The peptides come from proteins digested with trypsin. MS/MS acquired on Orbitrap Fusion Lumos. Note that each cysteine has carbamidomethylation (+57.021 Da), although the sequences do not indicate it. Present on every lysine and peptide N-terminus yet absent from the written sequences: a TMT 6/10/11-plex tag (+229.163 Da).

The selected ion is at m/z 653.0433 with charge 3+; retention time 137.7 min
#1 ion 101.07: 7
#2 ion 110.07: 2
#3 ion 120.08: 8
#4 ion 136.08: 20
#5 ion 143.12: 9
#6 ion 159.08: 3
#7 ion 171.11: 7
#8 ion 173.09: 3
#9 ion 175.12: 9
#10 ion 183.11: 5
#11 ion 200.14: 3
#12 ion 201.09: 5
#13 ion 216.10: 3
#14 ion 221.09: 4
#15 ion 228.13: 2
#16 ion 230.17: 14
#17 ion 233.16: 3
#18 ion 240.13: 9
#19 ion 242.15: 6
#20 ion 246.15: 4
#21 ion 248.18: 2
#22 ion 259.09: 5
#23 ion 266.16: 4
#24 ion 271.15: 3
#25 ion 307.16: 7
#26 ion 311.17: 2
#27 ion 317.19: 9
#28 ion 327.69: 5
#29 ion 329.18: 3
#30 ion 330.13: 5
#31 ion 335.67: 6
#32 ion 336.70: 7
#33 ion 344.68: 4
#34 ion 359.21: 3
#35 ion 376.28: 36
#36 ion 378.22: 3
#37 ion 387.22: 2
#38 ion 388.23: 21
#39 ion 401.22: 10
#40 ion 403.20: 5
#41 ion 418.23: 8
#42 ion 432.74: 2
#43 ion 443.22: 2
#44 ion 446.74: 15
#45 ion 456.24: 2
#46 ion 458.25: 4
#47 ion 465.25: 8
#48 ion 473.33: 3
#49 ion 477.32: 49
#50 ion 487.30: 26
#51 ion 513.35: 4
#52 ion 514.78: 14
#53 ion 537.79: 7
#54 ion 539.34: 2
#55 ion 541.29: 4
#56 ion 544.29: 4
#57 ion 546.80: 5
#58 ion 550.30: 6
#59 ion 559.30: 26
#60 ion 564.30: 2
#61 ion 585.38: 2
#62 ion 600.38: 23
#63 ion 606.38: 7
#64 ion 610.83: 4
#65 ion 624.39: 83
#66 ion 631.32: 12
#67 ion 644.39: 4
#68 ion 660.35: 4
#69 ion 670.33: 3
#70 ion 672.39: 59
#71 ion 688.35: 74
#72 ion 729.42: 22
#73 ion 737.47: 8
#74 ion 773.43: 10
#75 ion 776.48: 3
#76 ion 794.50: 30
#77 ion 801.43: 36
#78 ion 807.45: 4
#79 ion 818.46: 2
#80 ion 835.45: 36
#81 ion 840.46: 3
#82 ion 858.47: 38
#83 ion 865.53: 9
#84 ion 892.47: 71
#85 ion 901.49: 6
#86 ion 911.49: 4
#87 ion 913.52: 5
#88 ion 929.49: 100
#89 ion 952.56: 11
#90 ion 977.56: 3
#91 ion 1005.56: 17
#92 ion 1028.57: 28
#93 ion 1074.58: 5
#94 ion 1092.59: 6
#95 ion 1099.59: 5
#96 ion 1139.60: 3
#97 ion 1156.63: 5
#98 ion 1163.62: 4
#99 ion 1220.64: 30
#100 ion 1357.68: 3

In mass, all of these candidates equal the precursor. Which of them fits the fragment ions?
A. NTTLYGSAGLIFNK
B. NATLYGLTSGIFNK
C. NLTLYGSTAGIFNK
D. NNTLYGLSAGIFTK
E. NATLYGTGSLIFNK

Chosen: D (NNTLYGLSAGIFTK).

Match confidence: 0.99
Annotation:
* 120.08 = immonium F
* 136.08 = immonium Y
* 143.12 = int(GL-CO)
* 159.08 = int(SA)
* 171.11 = int(GL)
* 216.10 = int(NT)
* 221.09 = int(YG)
* 230.17 = whole tag
* 242.15 = int(AGI)
* 311.17 = int(NTL-H2O)
* 329.18 = int(NTL)
* 376.28 = y1
* 458.25 = b2
* 477.32 = y2
* 541.29 = b3-H2O
* 559.30 = b3
* 606.38 = y3-H2O
* 624.39 = y3
* 644.39 = a4
* 672.39 = b4
* 737.47 = y4
* 776.48 = y5-H2O
* 794.50 = y5
* 807.45 = y13++
* 835.45 = b5
* 865.53 = y6
* 892.47 = b6
* 952.56 = y7
* 977.56 = a7
* 1005.56 = b7
* 1074.58 = b8-H2O
* 1092.59 = b8
* 1163.62 = b9
* 1220.64 = b10